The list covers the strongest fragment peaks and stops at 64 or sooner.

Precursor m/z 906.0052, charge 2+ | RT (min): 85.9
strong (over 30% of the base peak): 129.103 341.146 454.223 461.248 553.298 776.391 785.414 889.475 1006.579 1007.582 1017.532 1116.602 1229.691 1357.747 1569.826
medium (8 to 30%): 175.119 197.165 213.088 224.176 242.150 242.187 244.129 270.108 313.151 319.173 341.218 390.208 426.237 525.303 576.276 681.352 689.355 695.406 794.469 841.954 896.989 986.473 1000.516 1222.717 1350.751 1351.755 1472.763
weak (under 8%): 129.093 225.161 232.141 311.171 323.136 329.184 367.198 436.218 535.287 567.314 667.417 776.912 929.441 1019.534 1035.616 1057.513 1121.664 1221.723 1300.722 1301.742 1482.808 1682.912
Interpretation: KLPDGALVQLSLDAASGR - confident
PTMs: none; Calculated mass: 1809.9949 Da; Matched intensity: 71%; Bonds covered: 17 of 17; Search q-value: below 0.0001; Species: Paracoccus denitrificans; Order not fixed by the main ion series: none
Annotation: 1017.53 [y10]; 785.41 [y16(2+)]; 776.39 [y8]; 1569.83 [y16]; 1116.60 [y11]; 461.25 [y5]; 889.48 [y9]; 341.15 [internal PDGA]; 1357.75 [y14]; 1229.69 [y12]; 553.30 [internal PDGALV]; 242.19 [b2]; 794.47 [b8]; 841.95 [y17(2+)]; 576.28 [y6]; 270.11 [internal PDG]; 689.36 [y7]; 213.09 [internal PD]; 175.12 [y1]; 319.17 [y3]; 695.41 [b7]; 1351.76 [b13+i]; 224.18 [b2-H2O]; 1472.76 [y15]; 1350.75 [b13]; 390.21 [y4]; 242.15 [internal QL]; 1000.52 [y10-NH3]; 341.22 [internal LVQ]; 896.99 [parent-H2O(2+)]; 1682.91 [y17]; 1300.72 [y13]; 1035.62 [b10]; 776.91 [y16-NH3(2+)]; 311.17 [internal QLS-H2O]; 329.18 [internal QLS]; 232.14 [y2]; 225.16 [b2-NH3]; 667.42 [a7]

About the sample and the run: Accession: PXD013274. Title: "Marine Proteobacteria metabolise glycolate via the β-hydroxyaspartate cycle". This sample is of Paracoccus denitrificans PD1222 origin. Conditions of this sample: strain: PD1222; material: cells; time: mid-exponential phase; extract: SDS lysate, tryptic peptides (SP3). The peptides come from proteins digested with trypsin. Instrument | Q Exactive.